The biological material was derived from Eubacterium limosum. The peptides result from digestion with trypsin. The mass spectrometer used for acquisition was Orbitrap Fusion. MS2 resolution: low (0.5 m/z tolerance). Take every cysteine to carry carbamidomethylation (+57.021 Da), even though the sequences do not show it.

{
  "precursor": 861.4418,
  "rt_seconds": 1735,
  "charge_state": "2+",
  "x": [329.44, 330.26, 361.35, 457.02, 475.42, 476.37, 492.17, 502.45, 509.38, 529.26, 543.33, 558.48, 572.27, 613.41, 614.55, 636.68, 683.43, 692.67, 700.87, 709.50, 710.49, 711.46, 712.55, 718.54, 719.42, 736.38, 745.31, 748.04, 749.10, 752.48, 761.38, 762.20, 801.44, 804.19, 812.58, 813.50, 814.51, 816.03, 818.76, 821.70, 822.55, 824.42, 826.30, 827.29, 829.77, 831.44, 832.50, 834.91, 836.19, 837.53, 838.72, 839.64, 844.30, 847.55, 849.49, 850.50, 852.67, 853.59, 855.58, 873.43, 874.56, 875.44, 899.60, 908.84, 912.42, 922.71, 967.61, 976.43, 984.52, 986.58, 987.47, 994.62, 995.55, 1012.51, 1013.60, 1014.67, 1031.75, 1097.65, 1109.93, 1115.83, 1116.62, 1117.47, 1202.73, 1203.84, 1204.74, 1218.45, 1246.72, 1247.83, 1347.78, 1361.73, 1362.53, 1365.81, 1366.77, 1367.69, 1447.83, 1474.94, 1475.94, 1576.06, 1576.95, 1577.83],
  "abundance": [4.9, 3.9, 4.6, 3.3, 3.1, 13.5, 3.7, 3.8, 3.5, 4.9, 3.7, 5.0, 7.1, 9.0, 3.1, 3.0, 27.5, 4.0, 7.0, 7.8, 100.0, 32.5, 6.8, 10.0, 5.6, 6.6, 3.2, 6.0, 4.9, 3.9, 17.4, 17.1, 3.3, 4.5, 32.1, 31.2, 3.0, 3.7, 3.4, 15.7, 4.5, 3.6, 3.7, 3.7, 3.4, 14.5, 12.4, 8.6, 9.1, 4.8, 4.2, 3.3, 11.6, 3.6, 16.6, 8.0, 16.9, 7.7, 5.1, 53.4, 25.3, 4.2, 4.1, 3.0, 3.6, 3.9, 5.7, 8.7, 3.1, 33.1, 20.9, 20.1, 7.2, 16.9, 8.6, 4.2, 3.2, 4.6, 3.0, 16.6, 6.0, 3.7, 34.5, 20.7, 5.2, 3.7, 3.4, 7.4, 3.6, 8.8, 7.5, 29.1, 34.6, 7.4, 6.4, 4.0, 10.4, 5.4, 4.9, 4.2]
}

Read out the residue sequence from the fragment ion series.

The precursor is at m/z 861.4418, its charge is 2+, and its neutral mass is 1720.869 Da.

y series from the C-terminal end, starting value H2O + H+ (19.018):
y(n) 361.35: +342.33 = maybe R + W; order not shown
y(n) 476.37: +115.02 = D
y(n) 613.41: +137.04 = H
y(n) 710.49: +97.08 = P
y(n) 873.43: +162.94 = Y
y(n) 986.58: +113.15 = L/I
y(n) 1115.83: +129.25 = E
y(n) 1202.73: +86.90 = S
y(n) 1365.81: +163.08 = Y
Remaining mass between the last y ion and MH+: 356.07 = a gap (residues unknown)

For the b series, read from the N-terminus and start from a proton (1.007):
b(n) 736.38: +735.37 = a gap (residues unknown)
b(n) 849.49: +113.11 = L/I
b(n) 1012.51: +163.02 = Y
b(n) 1246.72: +234.21 = maybe A + Y, or F + S, or H + P, or M(+15.99) + S; order not shown
b(n) 1361.73: +115.01 = D
b(n) 1474.94: +113.21 = L/I
MH+ minus water minus the last b ion: 228.93 = maybe D + N, or K/Q + T; order not shown

That gives [gap 356.07]YSELYPHDL[gap 228.93]; these steps do not settle the rest. L = Leu or Ile.

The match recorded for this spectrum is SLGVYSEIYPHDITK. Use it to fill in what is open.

- SLGV: calculated 356.206, observed 356.07
- TK: calculated 229.143, observed 228.93
Peptide mass: 1720.867 Da (calculated).

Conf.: near certain, 99%
Assignments:
361.35  y3
476.37  y4
502.45  b5-H2O
613.41  y5
614.55  y5 iso1
683.43  y11++
710.49  y6
711.46  y6 iso1
718.54  b7-H2O
719.42  b7-H2O iso1
736.38  b7
761.38  y13++
831.44  b8-H2O
849.49  b8
850.50  b8 iso1
852.67  parent-H2O++
855.58  y7-H2O
873.43  y7
874.56  y7 iso1
986.58  y8
987.47  y8 iso1
994.62  b9-H2O
995.55  b9-H2O iso1
1012.51  b9
1013.60  b9 iso1
1097.65  y9-H2O
1115.83  y9
1202.73  y10
1203.84  y10 iso1
1246.72  b11
1347.78  y11-H2O
1361.73  b12
1362.53  b12 iso1
1365.81  y11
1447.83  y12-NH3
1474.94  b13